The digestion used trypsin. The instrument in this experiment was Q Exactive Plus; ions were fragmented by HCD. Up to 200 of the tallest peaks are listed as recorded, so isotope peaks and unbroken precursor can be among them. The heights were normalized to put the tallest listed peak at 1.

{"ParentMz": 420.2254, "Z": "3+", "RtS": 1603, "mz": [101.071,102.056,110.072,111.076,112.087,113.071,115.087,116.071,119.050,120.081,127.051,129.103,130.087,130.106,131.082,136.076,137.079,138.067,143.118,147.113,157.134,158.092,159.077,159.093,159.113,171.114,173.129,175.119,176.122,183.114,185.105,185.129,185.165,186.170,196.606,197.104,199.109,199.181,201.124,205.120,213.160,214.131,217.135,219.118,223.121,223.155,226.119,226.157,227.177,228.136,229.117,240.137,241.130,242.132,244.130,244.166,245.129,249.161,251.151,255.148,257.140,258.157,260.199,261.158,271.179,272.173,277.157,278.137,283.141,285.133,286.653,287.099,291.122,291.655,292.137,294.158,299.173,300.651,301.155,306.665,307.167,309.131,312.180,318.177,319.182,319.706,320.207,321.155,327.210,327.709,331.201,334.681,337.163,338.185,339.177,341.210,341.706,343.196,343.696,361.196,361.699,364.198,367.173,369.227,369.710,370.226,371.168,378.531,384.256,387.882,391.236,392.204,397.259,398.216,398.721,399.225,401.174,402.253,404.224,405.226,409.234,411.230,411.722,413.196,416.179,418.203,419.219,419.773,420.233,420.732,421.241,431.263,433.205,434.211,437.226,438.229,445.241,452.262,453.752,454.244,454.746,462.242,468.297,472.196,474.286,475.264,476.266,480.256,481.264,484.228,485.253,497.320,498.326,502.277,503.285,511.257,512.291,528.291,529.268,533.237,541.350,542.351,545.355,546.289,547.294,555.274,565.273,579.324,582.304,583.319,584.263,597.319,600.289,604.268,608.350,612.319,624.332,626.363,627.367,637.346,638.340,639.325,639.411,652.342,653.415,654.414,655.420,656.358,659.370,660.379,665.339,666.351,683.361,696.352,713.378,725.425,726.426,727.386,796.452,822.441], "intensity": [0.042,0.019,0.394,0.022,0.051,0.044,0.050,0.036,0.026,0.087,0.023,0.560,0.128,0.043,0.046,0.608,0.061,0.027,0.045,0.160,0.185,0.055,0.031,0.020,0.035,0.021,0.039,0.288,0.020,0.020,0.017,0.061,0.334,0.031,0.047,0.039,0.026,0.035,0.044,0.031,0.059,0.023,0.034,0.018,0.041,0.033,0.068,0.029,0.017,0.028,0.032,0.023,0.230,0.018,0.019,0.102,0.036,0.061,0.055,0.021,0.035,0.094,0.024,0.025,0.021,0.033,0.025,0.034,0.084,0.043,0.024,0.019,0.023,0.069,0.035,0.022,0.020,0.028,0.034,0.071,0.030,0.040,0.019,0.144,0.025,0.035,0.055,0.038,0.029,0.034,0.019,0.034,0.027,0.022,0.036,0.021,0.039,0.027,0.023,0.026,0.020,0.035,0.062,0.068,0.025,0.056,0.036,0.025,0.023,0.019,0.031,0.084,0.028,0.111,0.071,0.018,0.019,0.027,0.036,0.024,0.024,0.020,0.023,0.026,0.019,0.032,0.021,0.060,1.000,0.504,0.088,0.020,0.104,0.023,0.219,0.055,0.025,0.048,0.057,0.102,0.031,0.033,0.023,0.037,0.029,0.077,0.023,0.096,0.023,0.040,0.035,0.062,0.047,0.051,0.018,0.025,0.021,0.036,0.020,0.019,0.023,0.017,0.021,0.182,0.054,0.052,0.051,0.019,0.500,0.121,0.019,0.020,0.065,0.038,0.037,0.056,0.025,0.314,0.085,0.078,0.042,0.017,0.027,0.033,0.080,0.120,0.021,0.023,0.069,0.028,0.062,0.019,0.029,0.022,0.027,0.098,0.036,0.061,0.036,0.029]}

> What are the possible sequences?
KGNHYILN[Deamidated]GNK
Assignment confidence: 99%
Also possible: nothing close

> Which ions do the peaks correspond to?
110.072 imm(H)
111.076 imm(H) 13C
129.103 y1-H2O
130.087 y1-NH3
130.106 y1-H2O 13C
131.082 y2(2+)
136.076 imm(Y)
137.079 imm(Y) 13C
147.113 y1
219.118 b4(2+)
244.130 y2-NH3
261.158 y2
272.173 a3
283.141 b3-NH3
287.099 N[Deamidated]GN internal
292.137 b5-NH3(2+)
300.651 b5(2+)
309.131 GNH internal
318.177 y3
319.182 y3 13C
399.225 ILN[Deamidated]G internal
409.234 a4
411.722 y7(2+)
416.179 y4-NH3
433.205 y4
434.211 y4 13C
437.226 b4
438.229 b4 13C
462.242 b8-H2O(2+)
472.196 GNHY internal
480.256 y8(2+)
529.268 y5-NH3
546.289 y5
547.294 y5 13C
600.289 b5
659.370 y6
660.379 y6 13C
696.352 b6-NH3
713.378 b6
822.441 y7